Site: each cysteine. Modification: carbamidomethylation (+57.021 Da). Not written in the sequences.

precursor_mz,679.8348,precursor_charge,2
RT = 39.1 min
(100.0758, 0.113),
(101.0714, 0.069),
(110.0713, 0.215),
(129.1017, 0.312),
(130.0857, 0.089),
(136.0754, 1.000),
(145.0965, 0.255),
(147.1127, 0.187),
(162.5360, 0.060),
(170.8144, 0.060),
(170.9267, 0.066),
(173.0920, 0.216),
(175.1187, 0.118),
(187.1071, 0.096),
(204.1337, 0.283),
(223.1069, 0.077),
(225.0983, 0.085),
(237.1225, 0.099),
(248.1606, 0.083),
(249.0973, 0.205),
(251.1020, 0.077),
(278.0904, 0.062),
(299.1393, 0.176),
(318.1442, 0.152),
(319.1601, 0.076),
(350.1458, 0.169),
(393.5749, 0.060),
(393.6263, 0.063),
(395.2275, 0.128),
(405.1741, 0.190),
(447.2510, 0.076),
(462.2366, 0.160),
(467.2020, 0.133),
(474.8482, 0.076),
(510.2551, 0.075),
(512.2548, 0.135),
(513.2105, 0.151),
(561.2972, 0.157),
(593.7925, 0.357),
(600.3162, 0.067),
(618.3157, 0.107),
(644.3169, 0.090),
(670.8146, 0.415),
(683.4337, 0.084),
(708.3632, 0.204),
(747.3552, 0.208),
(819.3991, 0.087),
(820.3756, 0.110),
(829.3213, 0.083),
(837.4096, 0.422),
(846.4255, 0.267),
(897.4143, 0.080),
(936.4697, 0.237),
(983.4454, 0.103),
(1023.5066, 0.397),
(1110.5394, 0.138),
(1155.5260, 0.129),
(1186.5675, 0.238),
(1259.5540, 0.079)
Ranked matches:
1. ATYSVEFNKDGK - 99%
PTMs: none
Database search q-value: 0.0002
Protein match: FAD-binding PCMH-type domain-containing protein (MARPO_0013s0153, A0A2R6XIP6)
Organism: Marchantia polymorpha
Stretches of unproven order: none
Assignments: y1-H2O+ (129.1017) | y1-NH3+ (130.0857) | imm Y (136.0754) | a2+ (145.0965) | y1+ (147.1127) | b2+ (173.0920) | y2-NH3+ (187.1071) | y2+ (204.1337) | int(YS-CO) (223.1069) | int(YS) (251.1020) | b3-H2O+ (318.1442) | y3+ (319.1601) | b4-H2O+ (405.1741) | y4+ (447.2510) | y9++ (512.2548) | y5+ (561.2972) | y10++ (593.7925) | y11++ (644.3169) | p-H2O++ (670.8146) | y6+ (708.3632) | y7-H2O+ (819.3991) | y7-NH3+ (820.3756) | y7+ (837.4096) | y8+ (936.4697) | y9+ (1023.5066) | b10+ (1155.5260) | y10+ (1186.5675)

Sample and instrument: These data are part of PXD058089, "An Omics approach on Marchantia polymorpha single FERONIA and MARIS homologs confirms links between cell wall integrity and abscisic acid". Sample from Marchantia polymorpha. Conditions of this sample: run type: fraction series; material: thallus with rhizoids; pooled conditions: Tak-1, Tak-2, Mpfer-1, Mpmri-1; extract: strong cation exchange fractionation; fraction: SCX fraction 6. Digestion of the proteins employed trypsin. Instrument: Q Exactive Plus; fragmentation: HCD.